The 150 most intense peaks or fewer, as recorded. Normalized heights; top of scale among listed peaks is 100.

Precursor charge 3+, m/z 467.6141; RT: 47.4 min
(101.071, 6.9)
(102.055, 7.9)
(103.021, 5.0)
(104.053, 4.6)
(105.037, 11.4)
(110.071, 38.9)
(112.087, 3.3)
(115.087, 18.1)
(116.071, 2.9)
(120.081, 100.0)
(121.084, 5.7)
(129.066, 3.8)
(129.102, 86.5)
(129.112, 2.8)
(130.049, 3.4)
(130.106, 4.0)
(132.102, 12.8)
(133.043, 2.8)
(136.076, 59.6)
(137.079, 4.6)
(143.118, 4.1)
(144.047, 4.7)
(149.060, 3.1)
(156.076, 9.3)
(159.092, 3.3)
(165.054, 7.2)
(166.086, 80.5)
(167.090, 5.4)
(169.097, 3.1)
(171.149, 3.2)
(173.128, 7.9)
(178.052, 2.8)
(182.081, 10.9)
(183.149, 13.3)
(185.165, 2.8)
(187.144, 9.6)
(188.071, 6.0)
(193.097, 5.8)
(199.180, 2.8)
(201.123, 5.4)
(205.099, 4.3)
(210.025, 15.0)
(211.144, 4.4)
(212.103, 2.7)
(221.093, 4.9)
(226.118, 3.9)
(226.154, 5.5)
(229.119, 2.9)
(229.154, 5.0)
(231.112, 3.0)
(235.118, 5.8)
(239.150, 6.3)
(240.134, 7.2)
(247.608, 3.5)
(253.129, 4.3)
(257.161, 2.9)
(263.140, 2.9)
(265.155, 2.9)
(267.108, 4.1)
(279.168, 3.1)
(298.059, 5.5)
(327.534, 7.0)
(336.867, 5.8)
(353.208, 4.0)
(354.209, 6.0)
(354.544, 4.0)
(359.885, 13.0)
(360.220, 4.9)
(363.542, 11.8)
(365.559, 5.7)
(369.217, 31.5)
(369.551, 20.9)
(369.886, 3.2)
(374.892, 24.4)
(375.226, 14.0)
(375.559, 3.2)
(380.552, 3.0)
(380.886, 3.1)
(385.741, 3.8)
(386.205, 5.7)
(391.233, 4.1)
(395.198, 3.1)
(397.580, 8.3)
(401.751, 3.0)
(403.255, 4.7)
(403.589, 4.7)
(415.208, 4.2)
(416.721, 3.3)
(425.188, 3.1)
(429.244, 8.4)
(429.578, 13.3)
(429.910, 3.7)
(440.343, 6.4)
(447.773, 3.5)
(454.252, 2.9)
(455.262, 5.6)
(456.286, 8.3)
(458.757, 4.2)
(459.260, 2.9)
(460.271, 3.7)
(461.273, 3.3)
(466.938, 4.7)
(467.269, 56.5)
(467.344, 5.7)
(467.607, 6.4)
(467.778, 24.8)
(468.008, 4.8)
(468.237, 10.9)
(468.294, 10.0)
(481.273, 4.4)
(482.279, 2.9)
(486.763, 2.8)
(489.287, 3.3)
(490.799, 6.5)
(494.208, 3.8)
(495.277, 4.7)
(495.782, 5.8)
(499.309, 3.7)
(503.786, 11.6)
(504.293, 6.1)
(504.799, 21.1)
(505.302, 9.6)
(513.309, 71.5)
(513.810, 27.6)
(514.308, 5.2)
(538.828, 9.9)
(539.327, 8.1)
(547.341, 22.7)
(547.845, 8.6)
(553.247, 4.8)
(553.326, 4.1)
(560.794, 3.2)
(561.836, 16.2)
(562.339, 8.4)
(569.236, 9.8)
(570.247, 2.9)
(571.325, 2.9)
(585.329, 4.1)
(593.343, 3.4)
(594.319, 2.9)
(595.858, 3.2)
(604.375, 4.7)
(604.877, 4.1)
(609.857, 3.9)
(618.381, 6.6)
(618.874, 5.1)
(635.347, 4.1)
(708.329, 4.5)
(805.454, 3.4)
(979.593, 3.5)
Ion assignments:
166.086,y1 +F
279.168,y2 +L
257.161,b2 +KQ
386.205,b3 +E
585.329,b5 +AK
456.286,b8++ +KVV
513.309,b9++ +N
561.836,b10++ +P
618.381,b11++ +L
239.150,b2-H2O
240.134,b2-NH3
120.081,b2-H2O++
447.773,b8-NH3++
504.799,b9-NH3++
553.326,b10-NH3++
609.857,b11-NH3++
101.071,imm(Q)
102.055,imm(E)
167.090,y1 isotope
505.302,b9-NH3++ isotope
513.810,b9++ isotope
514.308,b9++ 2nd isotope
562.339,b10++ isotope
Top hit: KQEAKKVVNPLF 99%
Modifications: none | Theoretical neutral mass: 1399.8187 Da | Precursor mass error: +1.2 ppm | Share of listed intensity explained: 29% | Bond coverage: 7 of 11 | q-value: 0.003 | Protein: Large ribosomal subunit protein eL8 (RPL7A, P62424) | Measured neutral mass: 1399.820 Da

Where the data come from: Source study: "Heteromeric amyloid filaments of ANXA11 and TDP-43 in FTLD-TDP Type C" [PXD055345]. Material from Homo sapiens was analysed. Sample details: material: prefrontal cortex, sarkosyl-insoluble filament extract; clinical group: FTLD-TDP type C; extract: sarkosyl-insoluble, chymotrypsin digest; fraction: 3. Digest: chymotrypsin. Acquisition details: instrument Q Exactive Plus, fragmentation HCD.